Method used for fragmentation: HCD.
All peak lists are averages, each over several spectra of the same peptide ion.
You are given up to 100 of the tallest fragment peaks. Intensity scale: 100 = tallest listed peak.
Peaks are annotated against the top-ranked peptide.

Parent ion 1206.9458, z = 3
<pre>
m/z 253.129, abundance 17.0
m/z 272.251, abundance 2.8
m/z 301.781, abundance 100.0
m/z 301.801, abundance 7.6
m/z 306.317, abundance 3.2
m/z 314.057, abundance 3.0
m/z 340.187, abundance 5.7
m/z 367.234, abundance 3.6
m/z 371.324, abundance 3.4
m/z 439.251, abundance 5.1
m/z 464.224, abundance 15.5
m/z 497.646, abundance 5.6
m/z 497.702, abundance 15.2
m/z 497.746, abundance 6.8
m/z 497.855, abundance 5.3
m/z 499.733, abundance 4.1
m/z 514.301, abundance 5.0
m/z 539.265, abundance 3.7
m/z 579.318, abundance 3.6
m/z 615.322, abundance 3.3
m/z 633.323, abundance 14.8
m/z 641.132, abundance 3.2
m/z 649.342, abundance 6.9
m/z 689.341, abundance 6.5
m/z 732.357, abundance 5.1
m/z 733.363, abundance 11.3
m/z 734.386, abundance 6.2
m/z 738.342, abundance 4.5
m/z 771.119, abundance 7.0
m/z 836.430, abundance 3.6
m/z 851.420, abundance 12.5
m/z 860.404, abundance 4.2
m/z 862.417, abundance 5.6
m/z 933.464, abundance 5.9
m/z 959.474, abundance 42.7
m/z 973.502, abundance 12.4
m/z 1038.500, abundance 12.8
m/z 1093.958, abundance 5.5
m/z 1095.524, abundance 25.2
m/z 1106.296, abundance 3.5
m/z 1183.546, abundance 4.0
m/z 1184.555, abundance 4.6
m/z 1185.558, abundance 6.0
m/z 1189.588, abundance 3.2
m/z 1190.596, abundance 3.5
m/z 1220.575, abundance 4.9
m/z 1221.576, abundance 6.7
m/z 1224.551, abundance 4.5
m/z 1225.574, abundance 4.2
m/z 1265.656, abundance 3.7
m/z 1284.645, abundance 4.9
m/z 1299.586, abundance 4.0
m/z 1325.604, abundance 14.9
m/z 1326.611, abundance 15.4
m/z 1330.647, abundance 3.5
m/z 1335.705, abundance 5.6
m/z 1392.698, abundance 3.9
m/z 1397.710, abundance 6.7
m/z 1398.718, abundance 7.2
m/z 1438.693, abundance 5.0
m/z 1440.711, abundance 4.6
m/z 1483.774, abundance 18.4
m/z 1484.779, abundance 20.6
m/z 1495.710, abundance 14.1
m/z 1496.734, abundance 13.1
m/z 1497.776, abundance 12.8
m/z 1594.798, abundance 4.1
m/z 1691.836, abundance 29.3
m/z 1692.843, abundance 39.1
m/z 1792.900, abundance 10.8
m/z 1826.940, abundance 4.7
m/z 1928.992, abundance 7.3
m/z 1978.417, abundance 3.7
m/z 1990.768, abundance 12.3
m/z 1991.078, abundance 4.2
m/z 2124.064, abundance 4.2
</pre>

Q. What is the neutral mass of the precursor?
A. Multiplying (m/z − 1.00728) by 3 gives a neutral mass of 3617.816 Da.

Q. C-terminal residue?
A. Histidine, i.e. H.

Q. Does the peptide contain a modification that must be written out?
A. No, none to report.

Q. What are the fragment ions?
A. {"253.129": "y2", "367.234": "int. PVGI", "439.251": "int. PEVI", "464.224": "y4", "539.265": "y10-H2O 2+", "649.342": "y6", "689.341": "b5", "860.404": "b7", "959.474": "b8", "1038.500": "y9", "1095.524": "y10", "1185.558": "b10", "1224.551": "y11", "1225.574": "y11 isotope", "1284.645": "b11", "1325.604": "y12", "1326.611": "y12 isotope", "1397.710": "b12", "1398.718": "b12 isotope", "1438.693": "y13", "1495.710": "y14", "1496.734": "y14 isotope", "1594.798": "y15", "1691.836": "y16", "1692.843": "y16 isotope", "1792.900": "y17", "1826.940": "b17", "2124.064": "b20"}

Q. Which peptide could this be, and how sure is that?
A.
1. FYQHLNGVPEVIVSSGVTPVGITEGPYEGKPNPH, probability 0.99

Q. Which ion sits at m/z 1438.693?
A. m/z: 1438.693 | Ion: y13 | Description: the last 13 residues (ITEGPYEGKPNPH), charge 1+

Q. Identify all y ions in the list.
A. y2, y4, y6, y9, y10, y11, y12, y13, y14, y15, y16 and y17.

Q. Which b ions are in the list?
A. b5, b7, b8, b10, b11, b12, b17 and b20.